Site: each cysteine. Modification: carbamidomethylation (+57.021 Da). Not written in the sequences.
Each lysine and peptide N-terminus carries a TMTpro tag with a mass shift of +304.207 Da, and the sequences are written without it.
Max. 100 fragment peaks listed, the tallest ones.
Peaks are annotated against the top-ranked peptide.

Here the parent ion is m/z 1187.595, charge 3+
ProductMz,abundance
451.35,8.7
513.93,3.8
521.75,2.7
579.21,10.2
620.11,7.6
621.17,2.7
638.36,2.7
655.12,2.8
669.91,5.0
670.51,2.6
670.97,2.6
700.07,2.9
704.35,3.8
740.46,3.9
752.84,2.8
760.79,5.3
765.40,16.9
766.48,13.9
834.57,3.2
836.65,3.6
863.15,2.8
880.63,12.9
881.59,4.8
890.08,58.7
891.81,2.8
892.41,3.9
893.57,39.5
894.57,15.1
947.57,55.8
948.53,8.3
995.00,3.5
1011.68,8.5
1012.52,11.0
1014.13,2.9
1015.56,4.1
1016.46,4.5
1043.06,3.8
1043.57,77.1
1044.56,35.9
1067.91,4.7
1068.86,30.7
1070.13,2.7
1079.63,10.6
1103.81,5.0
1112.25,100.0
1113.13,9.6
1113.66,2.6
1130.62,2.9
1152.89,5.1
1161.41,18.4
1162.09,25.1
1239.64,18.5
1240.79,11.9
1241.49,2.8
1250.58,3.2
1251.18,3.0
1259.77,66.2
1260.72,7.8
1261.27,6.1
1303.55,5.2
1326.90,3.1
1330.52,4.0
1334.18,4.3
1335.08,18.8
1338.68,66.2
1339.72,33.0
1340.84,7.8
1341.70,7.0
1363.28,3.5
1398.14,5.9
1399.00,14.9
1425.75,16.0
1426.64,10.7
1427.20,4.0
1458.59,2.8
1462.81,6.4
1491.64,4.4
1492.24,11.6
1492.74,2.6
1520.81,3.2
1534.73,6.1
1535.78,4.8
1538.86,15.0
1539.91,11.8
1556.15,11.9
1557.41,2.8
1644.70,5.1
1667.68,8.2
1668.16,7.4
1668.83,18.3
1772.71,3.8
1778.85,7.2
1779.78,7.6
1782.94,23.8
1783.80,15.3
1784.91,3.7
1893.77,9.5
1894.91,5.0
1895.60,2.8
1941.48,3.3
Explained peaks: y1 (451.35); y3 (765.40); y4 (836.65); y5 (893.57); y6 (1079.63); y10 (1534.73); y12 (1778.85); y12++ (890.08); y13 (1893.77); y13++ (947.57); y15++ (1068.86); y16++ (1112.25); y17++ (1161.41); y19++ (1259.77); y21++ (1398.14); b3 (638.36); b5 (880.63); b6 (1043.57); b8 (1239.64); b9 (1338.68); b10 (1425.75); b11 (1538.86); b12++ (834.57); b13 (1782.94); b15++ (1014.13); b20++ (1335.08); b21++ (1363.28); b22++ (1399.00); b24++ (1556.15); b11-H2O (1520.81); a6 (1015.56); b5 isotope (881.59); y5 isotope (894.57); b6 isotope (1044.56); b8 isotope (1240.79); b9 isotope (1339.72); b10 isotope (1426.64); y10 isotope (1535.78); b11 isotope (1539.91); y12 isotope (1779.78); b13 isotope (1783.80); y13 isotope (1894.91)
Match: SFVQNYPVVSIEDPFD[Dehydrated]QDDWGAWQK, 30% or SFVQNYPVVSIEDPFDQD[Dehydrated]DWGAWQK, 30% or SFVQNYPVVSIEDPFDQDD[Dehydrated]WGAWQK, 30%
Positional isomers that this scan does not fully resolve.
From protein: Alpha-enolase (Eno1, P17182) | Residues: 282-306 | Neutral mass: 3559.763 Da

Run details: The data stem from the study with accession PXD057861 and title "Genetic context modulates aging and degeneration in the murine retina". Organism(s): Mus musculus. Proteomics part of a multi-omics study of retinal aging across nine genetically diverse mouse strains (C57BL/6J, 129S1/SvImJ, NZO/HlLtJ, WSB/EiJ, CAST/EiJ, PWK/PhJ, NOD/ShiLtJ, A/J, BALB/cJ) at 4, 12 and 18+ months in both sexes. Retinal samples were randomized into TMTpro 16-plex multiplexes with a pooled carrier channel, so each run mixes strains and ages. Sample conditions: material: retina; mixed conditions: nine mouse strains at 4, 12 and 18 months, both sexes, plus pooled carrier channel. Protein digestion was performed with trypsin. The spectra come from Orbitrap Eclipse, and fragmentation was by CID. The fragment scans are low resolution (about ±0.5 m/z).